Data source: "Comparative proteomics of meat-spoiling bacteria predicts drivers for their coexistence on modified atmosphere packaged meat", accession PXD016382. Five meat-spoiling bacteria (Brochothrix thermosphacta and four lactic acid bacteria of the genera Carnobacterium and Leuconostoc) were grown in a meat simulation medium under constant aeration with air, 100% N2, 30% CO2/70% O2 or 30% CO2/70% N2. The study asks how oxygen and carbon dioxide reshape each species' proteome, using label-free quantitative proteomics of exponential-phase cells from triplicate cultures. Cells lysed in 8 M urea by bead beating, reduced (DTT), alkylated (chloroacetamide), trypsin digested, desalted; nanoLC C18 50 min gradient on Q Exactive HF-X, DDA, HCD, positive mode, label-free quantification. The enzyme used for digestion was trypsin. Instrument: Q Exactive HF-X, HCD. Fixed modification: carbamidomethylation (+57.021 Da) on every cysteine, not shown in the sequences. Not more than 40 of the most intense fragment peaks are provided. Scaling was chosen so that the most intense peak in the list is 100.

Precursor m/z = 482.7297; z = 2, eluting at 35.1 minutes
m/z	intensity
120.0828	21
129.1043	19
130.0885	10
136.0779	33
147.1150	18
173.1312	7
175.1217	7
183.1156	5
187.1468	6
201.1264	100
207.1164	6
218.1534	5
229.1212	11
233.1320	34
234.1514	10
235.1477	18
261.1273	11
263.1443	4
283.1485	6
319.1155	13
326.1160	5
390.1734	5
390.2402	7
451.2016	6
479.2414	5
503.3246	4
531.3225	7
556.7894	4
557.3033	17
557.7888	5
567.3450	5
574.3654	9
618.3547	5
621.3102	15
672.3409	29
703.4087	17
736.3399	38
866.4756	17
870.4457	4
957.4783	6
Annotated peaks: 175.1217 y1, 201.1264 a2, 229.1212 b2, 390.1734 int. LM(ox)E, 451.2016 y3, 621.3102 y5, 672.3409 y6-CH4SO, 736.3399 y6
Rank 1: DIDGLM(ox)ER (very strong)
Monoisotopic mass: 963.4331 Da
Error: +12.1 ppm
Matched intensity: 38%
Cleavages seen: 4 of 7
From protein: Protoheme IX farnesyltransferase (ctaB, A0A1D2K4I8)
Location: 83-90
Species: Brochothrix thermosphacta
Order taken from the database: D1-I2, G4-L5, M6-E7